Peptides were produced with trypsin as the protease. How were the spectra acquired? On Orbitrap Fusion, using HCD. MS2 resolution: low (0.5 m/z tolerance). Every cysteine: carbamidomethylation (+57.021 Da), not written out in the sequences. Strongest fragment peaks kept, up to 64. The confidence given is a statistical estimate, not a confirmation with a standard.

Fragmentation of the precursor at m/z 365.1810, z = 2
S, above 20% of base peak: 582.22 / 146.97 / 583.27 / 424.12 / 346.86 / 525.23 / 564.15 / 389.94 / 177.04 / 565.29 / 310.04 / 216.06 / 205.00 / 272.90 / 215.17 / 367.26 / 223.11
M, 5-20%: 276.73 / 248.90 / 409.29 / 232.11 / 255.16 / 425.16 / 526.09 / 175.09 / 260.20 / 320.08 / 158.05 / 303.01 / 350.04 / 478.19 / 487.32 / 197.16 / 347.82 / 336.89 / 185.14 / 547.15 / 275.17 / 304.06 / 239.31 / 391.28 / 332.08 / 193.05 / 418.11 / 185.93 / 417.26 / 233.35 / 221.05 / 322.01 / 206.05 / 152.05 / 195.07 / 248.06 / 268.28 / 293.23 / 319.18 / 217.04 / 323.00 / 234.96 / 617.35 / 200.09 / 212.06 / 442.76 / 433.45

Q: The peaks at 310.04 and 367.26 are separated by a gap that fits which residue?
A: The interval measures 57.22 and matches glycine (G), residue mass 57.02.

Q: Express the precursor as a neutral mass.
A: 728.347 Da = 2 × (m/z − 1.00728).

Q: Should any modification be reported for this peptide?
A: No modification to report.

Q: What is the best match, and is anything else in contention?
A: FGTGGYK
Chance of being right: 0.99

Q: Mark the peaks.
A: 146.97 (y(1)); 177.04 (a(2)); 205.00 (b(2)); 310.04 (y(2)); 367.26 (y(3)); 424.12 (y(4)); 425.16 (y(4) isotope); 525.23 (y(5)); 526.09 (y(5) isotope); 582.22 (y(6))

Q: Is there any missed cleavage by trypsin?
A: No, none.

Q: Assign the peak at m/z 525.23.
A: m/z 525.23 corresponds to y(5), i.e. the last 5 residues (TGGYK), charge 1+.

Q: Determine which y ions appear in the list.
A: y1, y2, y3, y4, y5 and y6.

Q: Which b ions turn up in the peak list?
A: b2.